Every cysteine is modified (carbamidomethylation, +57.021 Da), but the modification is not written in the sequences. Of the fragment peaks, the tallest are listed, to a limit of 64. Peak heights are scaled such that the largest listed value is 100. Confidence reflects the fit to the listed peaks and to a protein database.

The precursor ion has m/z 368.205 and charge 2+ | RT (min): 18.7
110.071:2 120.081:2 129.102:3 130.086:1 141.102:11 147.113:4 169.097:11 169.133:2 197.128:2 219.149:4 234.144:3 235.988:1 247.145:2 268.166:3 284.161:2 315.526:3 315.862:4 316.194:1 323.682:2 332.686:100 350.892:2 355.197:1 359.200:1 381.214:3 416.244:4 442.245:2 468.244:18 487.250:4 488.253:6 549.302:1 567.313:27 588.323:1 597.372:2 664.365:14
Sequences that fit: {"APVSFSK": "99%"}
Formula: C34H54N8O10; Monoisotopic mass: 734.3963 Da; Backbone bonds with an ion: 6 of 6; Neutral mass: 734.395 Da
Peak annotations: immonium F 120.081 | y1-H2O 129.102 | y1-NH3 130.086 | a2 141.102 | y1 147.113 | b2 169.097 | int. PV-CO 169.133 | int. PV 197.128 | y2 234.144 | b3 268.166 | y5^2 284.161 | y6-H2O^2 323.682 | y6^2 332.686 | b4 355.197 | precursor-H2O^2 359.200 | y3 381.214 | y4 468.244 | y5-H2O 549.302 | y5 567.313 | y6 664.365

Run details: Recorded for this sample: run type: standard. Fragmentation was done with HCD. No biological sample was used; the peptides were synthesised.